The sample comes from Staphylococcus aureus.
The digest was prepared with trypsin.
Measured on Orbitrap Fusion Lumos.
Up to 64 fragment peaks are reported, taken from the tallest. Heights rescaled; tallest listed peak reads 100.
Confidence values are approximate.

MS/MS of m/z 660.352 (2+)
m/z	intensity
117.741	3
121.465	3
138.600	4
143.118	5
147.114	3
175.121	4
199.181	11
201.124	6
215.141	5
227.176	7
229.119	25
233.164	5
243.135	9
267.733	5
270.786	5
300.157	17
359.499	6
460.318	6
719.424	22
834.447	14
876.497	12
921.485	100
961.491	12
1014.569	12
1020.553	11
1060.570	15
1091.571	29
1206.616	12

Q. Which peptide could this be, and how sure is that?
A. IDAVSDGNFILR
Estimated probability: 0.99
Not ruled out: -

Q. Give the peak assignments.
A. 175.121 [y1]; 199.181 [int. IL-CO]; 201.124 [a2]; 227.176 [int. IL]; 229.119 [b2]; 300.157 [b3]; 719.424 [y6]; 834.447 [y7]; 921.485 [y8]; 1020.553 [y9]; 1206.616 [y11]

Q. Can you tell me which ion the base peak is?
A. At m/z 921.485: y8, corresponding to the last 8 residues (SDGNFILR), charge 1+.

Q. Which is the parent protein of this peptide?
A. Membrane-bound serine protease (BN1321_260212, W8U5J3), residues 204 to 215 (other genes whose proteins hold it: 8).

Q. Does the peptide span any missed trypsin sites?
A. No missed cleavages.